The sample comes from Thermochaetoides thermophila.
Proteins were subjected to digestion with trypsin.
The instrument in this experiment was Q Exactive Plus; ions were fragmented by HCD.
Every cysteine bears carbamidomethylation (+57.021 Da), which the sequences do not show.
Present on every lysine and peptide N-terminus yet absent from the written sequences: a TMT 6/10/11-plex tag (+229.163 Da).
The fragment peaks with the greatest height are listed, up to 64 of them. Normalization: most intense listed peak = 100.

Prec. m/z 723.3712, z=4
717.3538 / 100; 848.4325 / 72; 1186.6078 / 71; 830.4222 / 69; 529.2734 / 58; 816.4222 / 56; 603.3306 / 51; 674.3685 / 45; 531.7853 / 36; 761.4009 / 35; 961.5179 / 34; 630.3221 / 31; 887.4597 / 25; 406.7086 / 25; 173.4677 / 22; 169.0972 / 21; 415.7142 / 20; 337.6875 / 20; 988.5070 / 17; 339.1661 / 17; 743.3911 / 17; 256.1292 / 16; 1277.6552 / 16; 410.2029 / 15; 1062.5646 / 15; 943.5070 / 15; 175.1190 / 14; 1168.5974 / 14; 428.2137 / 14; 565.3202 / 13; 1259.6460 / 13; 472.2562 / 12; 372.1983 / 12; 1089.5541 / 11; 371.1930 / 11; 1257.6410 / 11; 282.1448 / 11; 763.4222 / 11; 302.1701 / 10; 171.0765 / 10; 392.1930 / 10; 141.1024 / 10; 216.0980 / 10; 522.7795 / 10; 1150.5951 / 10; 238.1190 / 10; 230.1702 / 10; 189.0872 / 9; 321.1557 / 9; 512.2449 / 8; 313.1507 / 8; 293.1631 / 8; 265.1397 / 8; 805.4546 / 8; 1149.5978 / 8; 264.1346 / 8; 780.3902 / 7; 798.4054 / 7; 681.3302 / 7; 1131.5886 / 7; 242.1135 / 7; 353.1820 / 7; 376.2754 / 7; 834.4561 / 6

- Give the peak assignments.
  175.1190 [y1 +R]; 529.2734 [y5]; 265.1397 [y5++]; 630.3221 [y6 +T]; 717.3538 [y7 +S]; 816.4222 [y8 +V]; 887.4597 [y9 +A]; 988.5070 [y10 +T]; 1089.5541 [y11 +T]; 1186.6078 [y12 +P]; 1257.6410 [y13 +A]; 603.3306 [b4]; 674.3685 [b5 +A]; 761.4009 [b6 +S]; 848.4325 [b7 +S]; 961.5179 [b8 +I]; 1062.5646 [b9 +T]; 1149.5978 [b10 +S]; 1277.6552 [b11 +Q]; 512.2449 [y5-NH3]; 798.4054 [y8-H2O]; 1168.5974 [y12-H2O]; 743.3911 [b6-H2O]; 830.4222 [b7-H2O]; 943.5070 [b8-H2O]; 1131.5886 [b10-H2O]; 1259.6460 [b11-H2O]; 141.1024 [int PA-CO]; 169.0972 [int PA]; 171.0765 [int ST-H2O]; 189.0872 [int ST]; 216.0980 [int SQ]; 238.1190 [int PAS-H2O]; 256.1292 [int PAS]; 302.1701 [int SIT]; 313.1507 [int SQP]; 371.1930 [int TAPT]; 428.2137 [int PASTA]; 230.1702 [cleaved tag]; 1150.5951 [b10 iso1]

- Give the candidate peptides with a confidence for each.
  1) NSTAASSITSQPASTAPTTAVSTPAGER: 99%

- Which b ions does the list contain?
  b4, b5, b6, b7, b8, b9, b10 and b11.

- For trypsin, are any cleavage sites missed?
  None were missed.

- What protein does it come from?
  Uncharacterized protein (CTHT_0046680, G0S9Q0, Chaetomium thermophilum), residues 251 to 278.

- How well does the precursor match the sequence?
  By calculation the m/z is 723.3702, which means an error of +1.3 ppm.